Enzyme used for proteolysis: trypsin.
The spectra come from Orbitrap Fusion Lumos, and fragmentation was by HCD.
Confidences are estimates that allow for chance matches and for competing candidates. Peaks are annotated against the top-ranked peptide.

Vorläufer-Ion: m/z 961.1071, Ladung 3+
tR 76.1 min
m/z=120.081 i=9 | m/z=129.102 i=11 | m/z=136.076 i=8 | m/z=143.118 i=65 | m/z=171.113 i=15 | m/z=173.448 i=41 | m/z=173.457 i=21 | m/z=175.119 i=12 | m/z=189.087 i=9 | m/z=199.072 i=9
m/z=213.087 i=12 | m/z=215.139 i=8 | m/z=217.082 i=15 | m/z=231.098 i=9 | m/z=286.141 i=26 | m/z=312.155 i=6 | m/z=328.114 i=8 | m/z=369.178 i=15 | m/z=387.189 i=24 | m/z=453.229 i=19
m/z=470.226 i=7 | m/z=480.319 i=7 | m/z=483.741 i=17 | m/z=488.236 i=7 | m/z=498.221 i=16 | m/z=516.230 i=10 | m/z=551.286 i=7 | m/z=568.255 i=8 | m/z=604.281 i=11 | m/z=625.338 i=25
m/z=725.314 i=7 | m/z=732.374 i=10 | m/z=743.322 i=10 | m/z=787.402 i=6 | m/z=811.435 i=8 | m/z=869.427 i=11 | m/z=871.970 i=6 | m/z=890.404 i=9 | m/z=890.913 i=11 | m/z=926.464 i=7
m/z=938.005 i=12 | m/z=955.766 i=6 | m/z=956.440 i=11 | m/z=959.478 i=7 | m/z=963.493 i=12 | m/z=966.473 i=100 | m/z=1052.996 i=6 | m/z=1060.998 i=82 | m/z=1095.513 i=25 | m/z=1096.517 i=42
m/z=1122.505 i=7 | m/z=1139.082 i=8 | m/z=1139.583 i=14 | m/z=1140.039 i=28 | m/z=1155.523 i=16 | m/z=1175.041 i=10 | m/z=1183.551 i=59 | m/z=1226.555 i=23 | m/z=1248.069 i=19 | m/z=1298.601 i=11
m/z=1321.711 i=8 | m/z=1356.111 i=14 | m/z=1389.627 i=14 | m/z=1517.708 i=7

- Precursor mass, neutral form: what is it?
  Using (m/z − 1.00728) × 3, the mass is 2880.299 Da.

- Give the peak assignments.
  y(1) (175.12), y(3) (453.23), y(4) (568.26), y(7) (869.43), y(8) (966.47), y(8)^2+ (483.74), y(9) (1095.51), y(10) (1226.56), y(11) (1389.63), y(12) (1517.71), y(14)^2+ (890.40), y(17)^2+ (1061.00), y(18)^2+ (1096.52), y(19)^2+ (1140.04), y(20)^2+ (1183.55), y(21)^2+ (1248.07), y(22)^2+ (1298.60), y(23)^2+ (1356.11), b(2) (171.11), b(3) (286.14), b(4) (387.19), b(5) (516.23), y(20)-NH3^2+ (1175.04), b(4)-H2O (369.18), b(5)-H2O (498.22), b(8)-H2O (743.32), a(2) (143.12), a(5) (488.24), int ST (189.09), int DT-H2O (199.07), int TE-H2O (213.09), int TI (215.14), int DT (217.08), int TE (231.10), int PLMFD (604.28), int PLMFDK (732.37), immonium F (120.08), immonium Y (136.08), y(14)^2+ isotope (890.91)

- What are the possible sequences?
  GLDTESSAPLMFDKYMEPSTIDMFR
Chance of being right: 99%

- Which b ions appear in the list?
  b2, b3, b4 and b5.